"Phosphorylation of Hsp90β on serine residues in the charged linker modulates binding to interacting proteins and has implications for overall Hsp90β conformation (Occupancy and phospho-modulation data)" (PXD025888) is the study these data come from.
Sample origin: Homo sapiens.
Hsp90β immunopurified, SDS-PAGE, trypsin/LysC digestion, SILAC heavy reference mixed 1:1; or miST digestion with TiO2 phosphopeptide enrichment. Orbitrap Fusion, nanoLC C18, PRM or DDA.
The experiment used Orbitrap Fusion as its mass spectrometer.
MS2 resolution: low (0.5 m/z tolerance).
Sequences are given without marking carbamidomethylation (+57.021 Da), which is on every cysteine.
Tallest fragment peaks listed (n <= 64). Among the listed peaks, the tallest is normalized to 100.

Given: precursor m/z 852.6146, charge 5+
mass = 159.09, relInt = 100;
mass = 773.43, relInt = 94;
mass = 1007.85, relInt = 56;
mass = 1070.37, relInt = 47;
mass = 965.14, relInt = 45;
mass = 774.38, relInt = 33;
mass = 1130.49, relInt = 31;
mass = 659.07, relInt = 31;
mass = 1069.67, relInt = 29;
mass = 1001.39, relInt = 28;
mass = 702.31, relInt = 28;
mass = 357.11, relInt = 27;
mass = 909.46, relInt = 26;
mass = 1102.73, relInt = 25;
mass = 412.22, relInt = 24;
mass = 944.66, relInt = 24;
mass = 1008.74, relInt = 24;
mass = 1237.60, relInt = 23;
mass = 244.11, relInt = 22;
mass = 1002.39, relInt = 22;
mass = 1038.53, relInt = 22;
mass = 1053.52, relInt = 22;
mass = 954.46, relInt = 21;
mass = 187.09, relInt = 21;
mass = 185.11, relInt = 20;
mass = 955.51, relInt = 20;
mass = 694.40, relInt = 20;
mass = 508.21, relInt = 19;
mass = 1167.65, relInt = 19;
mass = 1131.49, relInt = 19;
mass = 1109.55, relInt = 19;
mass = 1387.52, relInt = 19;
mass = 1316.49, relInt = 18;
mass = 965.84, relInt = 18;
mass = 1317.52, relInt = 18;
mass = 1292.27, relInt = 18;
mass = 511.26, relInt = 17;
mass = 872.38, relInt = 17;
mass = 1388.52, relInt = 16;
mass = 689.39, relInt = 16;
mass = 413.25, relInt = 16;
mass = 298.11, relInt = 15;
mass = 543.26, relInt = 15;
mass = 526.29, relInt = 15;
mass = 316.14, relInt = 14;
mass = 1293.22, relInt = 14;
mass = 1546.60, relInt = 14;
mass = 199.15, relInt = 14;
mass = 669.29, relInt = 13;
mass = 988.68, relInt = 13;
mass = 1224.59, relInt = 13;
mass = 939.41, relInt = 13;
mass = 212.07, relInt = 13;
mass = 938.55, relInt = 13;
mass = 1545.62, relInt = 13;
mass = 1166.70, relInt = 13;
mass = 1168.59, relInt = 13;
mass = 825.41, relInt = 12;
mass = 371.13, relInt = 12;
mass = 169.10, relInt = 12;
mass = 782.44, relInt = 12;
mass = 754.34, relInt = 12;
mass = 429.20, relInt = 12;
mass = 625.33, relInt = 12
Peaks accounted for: 185.11 [y1]; 371.13 [y3]; 508.21 [y4]; 702.31 [y6]; 773.43 [y7]; 872.38 [y8]; 1001.39 [y9]; 1130.49 [y10]; 1316.49 [y11]; 659.07 [y11++]; 694.40 [y12++]; 1545.62 [y14]; 944.66 [y18++]; 1292.27 [y25++]; 965.14 [y28+++]; 988.68 [y29+++]; 1007.85 [y30+++]; 1069.67 [y31+++]; 187.09 [b2]; 316.14 [b3]; 429.20 [b4]; 543.26 [b5]; 754.34 [b7]; 825.41 [b8]; 954.46 [b9]; 1053.52 [b10]; 169.10 [b2-H2O]; 298.11 [b3-H2O]; 526.29 [b5-NH3]; 1102.73 [y22++ or y32+++]; 1387.52 [y12 or y40+++]; 159.09 [imm W]; 774.38 [y7 M+1]; 1002.39 [y9 M+1]; 1131.49 [y10 M+1]; 1317.52 [y11 M+1]
First choice: VSELNPNAEVWGAPVLHLEASSAADGVSAAWEEVAGHHADR(+10.01)
Probability: 99%
Alternative assignments: none
PTMs: a heavy SILAC label on R41; Chemical formula: C179[13C]6H278N50[15N]4O62; Mass error: +0.5 ppm; Matched intensity: 64%; Backbone bonds with an ion: 24 of 40; Observed mass: 4258.037 Da; Order not fixed by the main ion series: V1-S2, P6-N7, P14-L16, H17-A23, A24-V27, S28-A29, G36-H37, A39-D40